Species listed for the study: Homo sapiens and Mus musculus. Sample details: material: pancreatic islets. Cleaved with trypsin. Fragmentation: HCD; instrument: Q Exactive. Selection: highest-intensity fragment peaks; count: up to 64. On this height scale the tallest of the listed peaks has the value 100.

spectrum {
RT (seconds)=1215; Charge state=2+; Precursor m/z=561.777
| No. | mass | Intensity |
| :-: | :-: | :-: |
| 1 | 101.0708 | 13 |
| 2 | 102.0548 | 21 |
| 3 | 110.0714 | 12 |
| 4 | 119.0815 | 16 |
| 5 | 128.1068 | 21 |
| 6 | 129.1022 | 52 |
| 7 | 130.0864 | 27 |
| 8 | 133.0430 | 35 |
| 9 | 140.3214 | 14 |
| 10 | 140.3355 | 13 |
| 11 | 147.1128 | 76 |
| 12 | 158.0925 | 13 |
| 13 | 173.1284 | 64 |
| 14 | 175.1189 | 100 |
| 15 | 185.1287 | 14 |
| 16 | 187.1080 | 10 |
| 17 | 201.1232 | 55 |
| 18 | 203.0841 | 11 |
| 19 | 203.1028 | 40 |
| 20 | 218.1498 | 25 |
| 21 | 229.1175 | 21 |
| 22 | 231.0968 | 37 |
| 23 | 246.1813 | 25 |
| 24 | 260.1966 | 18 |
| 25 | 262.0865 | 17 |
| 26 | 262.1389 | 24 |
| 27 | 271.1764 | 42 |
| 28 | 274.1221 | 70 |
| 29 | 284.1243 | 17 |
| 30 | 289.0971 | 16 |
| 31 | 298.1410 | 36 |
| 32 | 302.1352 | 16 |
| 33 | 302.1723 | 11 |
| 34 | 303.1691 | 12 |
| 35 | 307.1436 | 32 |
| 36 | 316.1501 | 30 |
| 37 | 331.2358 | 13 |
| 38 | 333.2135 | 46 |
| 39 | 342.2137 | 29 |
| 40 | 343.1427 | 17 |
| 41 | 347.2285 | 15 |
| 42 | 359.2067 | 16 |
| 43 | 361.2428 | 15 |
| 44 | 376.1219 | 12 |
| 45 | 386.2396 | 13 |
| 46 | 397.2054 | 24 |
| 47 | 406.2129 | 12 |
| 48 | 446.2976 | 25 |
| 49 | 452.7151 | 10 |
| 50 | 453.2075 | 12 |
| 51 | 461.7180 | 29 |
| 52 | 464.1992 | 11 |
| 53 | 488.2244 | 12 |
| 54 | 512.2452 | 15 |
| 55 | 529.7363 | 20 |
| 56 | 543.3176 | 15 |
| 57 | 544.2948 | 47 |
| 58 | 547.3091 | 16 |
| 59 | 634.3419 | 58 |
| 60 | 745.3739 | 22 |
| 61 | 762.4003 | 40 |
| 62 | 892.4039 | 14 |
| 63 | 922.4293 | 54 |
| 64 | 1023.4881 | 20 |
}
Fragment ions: 147.11 is y1+; 173.13 is a2+; 634.34 is y6+; 201.12 is b2+; 922.43 is y8+; 129.10 is y1-H2O+; 762.40 is y7+; 133.04 is immonium C(cam); 461.72 is y8++; 130.09 is y1-NH3+; 218.15 is y2+; 745.37 is y7-NH3+; 102.05 is immonium E; 1023.49 is y9+; 343.14 is b3-H2O+; 547.31 is y5+; 512.25 is y9++; 101.07 is immonium Q; 331.24 is y3+; 453.21 is y8-NH3++; 452.72 is y8-H2O++
Likeliest peptide: VTC(cam)QSSELAK [0.99]
Elemental formula: C45H79N13O18S
Theoretical neutral mass: 1121.5387 Da
Intensity explained: 40%
Cleavages seen: 8 of 9
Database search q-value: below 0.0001
Protein match: Alpha-1,6-mannosylglycoprotein 6-beta-N-acetylglucosaminyltransferase A (MGAT5, Q09328)
Protein positions: 679-688
Species: Homo sapiens
Neutral mass: 1121.539 Da